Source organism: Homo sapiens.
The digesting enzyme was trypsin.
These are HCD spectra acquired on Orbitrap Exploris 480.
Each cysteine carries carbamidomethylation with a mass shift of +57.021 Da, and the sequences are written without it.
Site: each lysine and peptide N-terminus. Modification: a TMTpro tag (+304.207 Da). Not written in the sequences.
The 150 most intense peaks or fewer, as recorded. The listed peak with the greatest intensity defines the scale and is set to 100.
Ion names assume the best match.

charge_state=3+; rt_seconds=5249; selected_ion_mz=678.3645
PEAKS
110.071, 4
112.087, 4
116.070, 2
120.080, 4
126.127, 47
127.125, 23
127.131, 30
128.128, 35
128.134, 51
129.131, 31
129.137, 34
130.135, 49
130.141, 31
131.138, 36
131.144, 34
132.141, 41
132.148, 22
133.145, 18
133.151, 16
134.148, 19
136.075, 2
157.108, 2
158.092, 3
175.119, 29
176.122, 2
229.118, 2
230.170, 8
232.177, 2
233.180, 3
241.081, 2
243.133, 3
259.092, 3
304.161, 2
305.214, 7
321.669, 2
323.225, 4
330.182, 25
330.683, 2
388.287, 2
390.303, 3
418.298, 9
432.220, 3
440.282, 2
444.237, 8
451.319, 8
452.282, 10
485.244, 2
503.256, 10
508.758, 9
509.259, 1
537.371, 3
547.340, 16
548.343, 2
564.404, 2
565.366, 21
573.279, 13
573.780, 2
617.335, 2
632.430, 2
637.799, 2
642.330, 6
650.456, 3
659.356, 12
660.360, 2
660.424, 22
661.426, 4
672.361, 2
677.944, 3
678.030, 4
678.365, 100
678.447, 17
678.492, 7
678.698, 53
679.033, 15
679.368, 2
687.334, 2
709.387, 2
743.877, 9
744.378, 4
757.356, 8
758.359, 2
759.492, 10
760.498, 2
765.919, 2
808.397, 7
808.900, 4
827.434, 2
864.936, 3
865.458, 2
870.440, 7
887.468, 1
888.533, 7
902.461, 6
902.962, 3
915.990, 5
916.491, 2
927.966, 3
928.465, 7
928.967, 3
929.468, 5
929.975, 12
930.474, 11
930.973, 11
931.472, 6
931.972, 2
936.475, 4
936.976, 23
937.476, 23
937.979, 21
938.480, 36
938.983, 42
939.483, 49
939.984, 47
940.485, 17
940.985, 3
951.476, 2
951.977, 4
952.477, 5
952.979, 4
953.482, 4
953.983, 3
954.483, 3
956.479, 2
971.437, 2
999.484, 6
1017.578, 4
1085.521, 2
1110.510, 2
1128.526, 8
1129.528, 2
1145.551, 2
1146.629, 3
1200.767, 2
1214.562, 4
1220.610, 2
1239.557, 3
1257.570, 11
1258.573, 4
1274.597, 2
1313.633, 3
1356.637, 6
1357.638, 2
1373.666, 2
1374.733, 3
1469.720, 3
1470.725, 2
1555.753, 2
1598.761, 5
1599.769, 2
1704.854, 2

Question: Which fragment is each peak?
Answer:
112.09: immonium R-NH3
126.13: reporter
127.13: reporter
127.13: reporter
128.13: reporter
128.13: reporter
129.13: reporter
129.14: reporter
130.14: reporter
130.14: reporter
131.14: reporter
131.14: reporter
132.14: reporter
132.15: reporter
133.15: reporter
133.15: reporter
134.15: reporter
157.11: y1-H2O
158.09: y1-NH3
175.12: y1
176.12: y1 13C
229.12: internal VE
241.08: internal EE-H2O
243.13: internal Q[Deamidated]L
259.09: internal EE
304.16: y2
305.21: tag ion
321.67: y5-NH3++
330.18: y5++
330.68: y5++ 13C
390.30: a1
418.30: b1
432.22: y3
444.24: y7++
485.24: y4-H2O
503.26: y4
508.76: y8++
509.26: y8++ 13C
547.34: b2
548.34: b2 13C
573.28: y9++
573.78: y9++ 13C
632.43: a3
637.80: y10++
642.33: y5-NH3
659.36: y5
660.36: y5 13C
660.42: b3
661.43: b3 13C
672.36: precursor-H2O+++
678.37: precursor+++
678.70: precursor+++ 13C
679.03: precursor+++ 13C2
679.37: precursor+++ 13C3
687.33: y11++
743.88: y12++
744.38: y12++ 13C
757.36: y6-NH3
758.36: y6-NH3 13C
759.49: b4
760.50: b4 13C
765.92: b10++
808.40: y13++
808.90: y13++ 13C
865.46: b12++
870.44: y7-NH3
887.47: y7
888.53: b5
999.48: y8-NH3
1017.58: b6
1128.53: y9-NH3
1129.53: y9-NH3 13C
1145.55: y9
1146.63: b7
1257.57: y10-NH3
1258.57: y10-NH3 13C
1274.60: y10
1356.64: y11-NH3
1357.64: y11-NH3 13C
1373.67: y11
1374.73: b9
1469.72: y12-NH3
1470.73: y12-NH3 13C
1598.76: y13-NH3
1599.77: y13-NH3 13C

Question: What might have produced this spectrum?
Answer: IQ[Deamidated]LVEEELDRAQER
Match confidence: near certain

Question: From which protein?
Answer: Tropomyosin beta chain (TPM2, P07951), residues 92 to 105 (other genes whose proteins hold it: 3).

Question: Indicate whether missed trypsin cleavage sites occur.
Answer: Total missed: 1 (after R10).

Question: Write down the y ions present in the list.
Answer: y1, y2, y3, y4, y5, y7, y8, y9, y10, y11, y12 and y13.

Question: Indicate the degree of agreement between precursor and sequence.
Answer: Calc. m/z 678.3660, error -2.2 ppm.